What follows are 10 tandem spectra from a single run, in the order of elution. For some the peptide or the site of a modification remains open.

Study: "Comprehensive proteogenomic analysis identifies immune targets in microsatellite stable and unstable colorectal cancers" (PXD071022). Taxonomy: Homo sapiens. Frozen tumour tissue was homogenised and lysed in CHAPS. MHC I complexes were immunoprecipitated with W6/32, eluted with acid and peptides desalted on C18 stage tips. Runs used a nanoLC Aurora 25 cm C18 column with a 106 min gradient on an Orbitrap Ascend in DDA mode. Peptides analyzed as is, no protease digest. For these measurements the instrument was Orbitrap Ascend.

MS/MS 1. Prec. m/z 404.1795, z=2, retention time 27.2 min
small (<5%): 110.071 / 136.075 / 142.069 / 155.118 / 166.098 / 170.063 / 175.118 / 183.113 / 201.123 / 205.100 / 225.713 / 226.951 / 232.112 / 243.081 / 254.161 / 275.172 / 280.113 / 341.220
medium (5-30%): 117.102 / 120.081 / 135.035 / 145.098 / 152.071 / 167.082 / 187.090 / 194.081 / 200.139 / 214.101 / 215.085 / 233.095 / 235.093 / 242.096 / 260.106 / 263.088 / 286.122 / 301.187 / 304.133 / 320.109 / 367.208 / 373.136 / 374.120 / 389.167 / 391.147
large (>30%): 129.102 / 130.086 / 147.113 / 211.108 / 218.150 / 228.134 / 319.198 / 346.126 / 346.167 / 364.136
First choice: no peptide assigned

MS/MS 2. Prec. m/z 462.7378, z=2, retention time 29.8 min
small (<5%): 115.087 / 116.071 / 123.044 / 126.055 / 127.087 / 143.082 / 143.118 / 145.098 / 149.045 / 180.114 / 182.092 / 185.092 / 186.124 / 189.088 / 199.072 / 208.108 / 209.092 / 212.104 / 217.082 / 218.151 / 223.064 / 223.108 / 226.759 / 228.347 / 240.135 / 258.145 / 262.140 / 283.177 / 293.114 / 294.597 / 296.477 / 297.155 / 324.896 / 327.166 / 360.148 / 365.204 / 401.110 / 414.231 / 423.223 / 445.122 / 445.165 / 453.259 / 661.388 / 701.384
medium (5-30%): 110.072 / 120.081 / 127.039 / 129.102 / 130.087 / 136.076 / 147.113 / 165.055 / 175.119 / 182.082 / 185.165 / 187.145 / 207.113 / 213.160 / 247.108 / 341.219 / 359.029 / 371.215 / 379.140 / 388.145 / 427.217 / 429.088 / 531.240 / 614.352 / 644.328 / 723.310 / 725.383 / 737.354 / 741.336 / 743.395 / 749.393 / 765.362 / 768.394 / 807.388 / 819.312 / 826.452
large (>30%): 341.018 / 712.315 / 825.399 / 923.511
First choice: none found

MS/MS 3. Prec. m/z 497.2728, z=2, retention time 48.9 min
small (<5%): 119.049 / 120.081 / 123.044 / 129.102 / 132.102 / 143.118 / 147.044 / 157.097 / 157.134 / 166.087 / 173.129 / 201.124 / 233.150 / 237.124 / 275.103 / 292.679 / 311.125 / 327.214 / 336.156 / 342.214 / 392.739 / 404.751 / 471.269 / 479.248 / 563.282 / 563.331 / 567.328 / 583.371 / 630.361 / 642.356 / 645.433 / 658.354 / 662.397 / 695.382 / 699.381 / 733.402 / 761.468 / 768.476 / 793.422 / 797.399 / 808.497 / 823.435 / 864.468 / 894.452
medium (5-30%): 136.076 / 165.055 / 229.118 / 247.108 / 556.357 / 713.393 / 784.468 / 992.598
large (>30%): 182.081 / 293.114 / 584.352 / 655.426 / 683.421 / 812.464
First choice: AVRSGIVEY
Confidence: good, 95%
Could also be: nothing close
Peak labels:
182.08 → y1+
311.13 → y2+
823.44 → y7+
327.21 → b3+
471.27 → b5+
584.35 → b6+
292.68 → b6++
683.42 → b7+
342.21 → b7++
812.46 → b8+
293.11 → y2-H2O+
567.33 → b6-NH3+
143.12 → a2+
556.36 → a6+
655.43 → a7+
784.47 → a8+
201.12 → int. VE-CO
229.12 → int. VE
136.08 → Imm-Y

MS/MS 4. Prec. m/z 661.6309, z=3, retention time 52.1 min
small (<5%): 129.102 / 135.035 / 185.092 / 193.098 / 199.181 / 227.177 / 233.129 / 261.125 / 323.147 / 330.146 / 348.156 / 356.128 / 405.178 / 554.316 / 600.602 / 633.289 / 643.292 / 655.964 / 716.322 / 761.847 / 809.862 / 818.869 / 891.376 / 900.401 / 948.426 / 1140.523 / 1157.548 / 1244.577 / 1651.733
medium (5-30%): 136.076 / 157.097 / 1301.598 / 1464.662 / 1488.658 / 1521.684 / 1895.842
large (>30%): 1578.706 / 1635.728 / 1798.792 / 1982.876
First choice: no confident match

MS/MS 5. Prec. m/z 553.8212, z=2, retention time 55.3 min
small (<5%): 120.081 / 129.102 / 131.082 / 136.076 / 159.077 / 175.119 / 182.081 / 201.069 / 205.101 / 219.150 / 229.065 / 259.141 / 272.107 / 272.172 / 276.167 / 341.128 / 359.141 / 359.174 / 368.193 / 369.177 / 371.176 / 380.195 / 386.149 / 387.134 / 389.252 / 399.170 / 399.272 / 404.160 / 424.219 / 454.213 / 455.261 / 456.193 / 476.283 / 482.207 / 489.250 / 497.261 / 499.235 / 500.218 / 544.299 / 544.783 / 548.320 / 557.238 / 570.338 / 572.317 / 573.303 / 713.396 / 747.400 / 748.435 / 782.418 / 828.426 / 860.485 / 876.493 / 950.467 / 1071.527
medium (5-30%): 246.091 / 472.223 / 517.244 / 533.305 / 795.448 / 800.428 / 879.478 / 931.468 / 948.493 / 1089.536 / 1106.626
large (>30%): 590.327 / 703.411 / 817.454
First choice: unknown
Some peaks fit a peptide that may have been co-isolated: GTMNLGGSLTR (2+, m/z 553.79): b2+ 159.08, y1+ 175.12, y2+ 276.17, y3+ 389.25, b4+ 404.16, y4+ 476.28, b5+ 517.24, y5+ 533.31, y6+ 590.33, y7+ 703.41, y8+ 817.45, y9+ 948.49

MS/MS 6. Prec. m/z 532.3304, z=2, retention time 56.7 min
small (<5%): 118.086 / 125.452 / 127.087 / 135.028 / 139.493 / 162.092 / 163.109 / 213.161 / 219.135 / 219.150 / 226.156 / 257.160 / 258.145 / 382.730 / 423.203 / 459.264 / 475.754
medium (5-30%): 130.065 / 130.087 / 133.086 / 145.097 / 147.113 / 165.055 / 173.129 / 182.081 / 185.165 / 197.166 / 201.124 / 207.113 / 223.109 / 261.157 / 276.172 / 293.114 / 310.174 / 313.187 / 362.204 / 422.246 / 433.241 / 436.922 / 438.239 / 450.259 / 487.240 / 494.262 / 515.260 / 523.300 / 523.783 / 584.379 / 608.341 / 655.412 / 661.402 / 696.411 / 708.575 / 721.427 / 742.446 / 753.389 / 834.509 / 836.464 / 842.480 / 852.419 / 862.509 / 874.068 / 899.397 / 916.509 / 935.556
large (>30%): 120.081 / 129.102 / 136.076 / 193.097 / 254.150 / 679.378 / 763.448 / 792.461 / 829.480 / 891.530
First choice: KTLITFVNK
Confidence: good, 90%
Could also be: nothing close
Peak labels:
147.11 → y1+
261.16 → y2+
254.15 → y4++
608.34 → y5+
721.43 → y6+
834.51 → y7+
935.56 → y8+
129.10 → y1-H2O+
130.09 → y1-NH3+
120.08 → Imm-F
Likely interfering peptide: ATVIFVASQK (2+, m/z 532.31): y3+ 362.20, y4+ 433.24, y6+ 679.38, y7+ 792.46, y8+ 891.53

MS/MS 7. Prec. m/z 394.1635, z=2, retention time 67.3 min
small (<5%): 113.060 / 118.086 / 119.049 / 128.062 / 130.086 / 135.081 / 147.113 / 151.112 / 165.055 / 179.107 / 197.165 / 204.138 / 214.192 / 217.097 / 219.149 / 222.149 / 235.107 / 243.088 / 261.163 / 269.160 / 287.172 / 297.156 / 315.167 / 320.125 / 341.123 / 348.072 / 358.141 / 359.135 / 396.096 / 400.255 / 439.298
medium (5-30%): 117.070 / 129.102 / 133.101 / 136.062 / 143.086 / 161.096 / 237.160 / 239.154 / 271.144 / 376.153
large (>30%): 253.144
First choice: not identified

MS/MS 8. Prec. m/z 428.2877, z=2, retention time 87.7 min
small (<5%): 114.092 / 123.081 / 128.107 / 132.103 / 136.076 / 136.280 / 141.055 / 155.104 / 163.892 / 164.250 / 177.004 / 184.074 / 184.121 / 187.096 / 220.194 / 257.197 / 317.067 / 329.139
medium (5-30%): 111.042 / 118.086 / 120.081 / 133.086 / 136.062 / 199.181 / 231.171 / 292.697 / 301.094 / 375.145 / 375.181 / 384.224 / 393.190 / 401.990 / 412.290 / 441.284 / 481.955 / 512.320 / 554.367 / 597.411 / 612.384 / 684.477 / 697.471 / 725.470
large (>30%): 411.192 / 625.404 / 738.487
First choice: no confident match

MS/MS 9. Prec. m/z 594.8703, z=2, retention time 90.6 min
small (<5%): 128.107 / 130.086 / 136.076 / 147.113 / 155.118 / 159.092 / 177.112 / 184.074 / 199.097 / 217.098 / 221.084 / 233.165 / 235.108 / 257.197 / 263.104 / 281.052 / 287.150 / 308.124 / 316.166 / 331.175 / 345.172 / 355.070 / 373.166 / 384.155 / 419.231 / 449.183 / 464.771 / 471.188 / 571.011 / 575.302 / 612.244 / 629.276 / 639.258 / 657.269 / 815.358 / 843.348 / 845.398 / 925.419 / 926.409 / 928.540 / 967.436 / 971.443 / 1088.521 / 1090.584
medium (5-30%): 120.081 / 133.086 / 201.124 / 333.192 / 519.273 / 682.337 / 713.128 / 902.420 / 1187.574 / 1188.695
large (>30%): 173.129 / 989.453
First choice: none found

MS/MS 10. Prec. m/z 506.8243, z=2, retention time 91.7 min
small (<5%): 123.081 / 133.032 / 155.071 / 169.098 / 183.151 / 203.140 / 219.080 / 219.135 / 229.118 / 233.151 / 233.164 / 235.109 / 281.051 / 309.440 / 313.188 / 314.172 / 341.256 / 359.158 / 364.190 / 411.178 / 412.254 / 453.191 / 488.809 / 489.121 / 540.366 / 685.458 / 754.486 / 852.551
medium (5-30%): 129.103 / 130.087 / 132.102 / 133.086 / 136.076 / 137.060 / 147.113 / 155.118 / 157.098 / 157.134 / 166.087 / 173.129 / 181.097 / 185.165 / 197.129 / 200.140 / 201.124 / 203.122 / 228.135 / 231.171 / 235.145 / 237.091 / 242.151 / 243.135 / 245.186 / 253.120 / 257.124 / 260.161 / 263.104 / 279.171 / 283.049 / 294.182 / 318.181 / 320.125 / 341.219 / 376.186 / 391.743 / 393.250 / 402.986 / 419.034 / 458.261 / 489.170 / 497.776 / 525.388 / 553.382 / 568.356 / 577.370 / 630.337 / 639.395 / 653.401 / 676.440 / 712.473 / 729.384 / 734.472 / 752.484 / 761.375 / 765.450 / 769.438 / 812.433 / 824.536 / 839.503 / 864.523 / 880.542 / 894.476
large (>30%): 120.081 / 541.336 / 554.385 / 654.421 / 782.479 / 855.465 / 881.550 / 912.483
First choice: KVLEALQVL
Confidence: good, 85%
Could also be: nothing close
Peak labels:
132.10 → y1+
231.17 → y2+
341.26 → b3+
541.34 → b5+
654.42 → b6+
782.48 → b7+
391.74 → b7++
881.55 → b8+
341.22 → y3-H2O+
765.45 → b7-NH3+
864.52 → b8-NH3+
754.49 → a7+
313.19 → int. ALQ
314.17 → int. LEA
412.25 → int. ALQV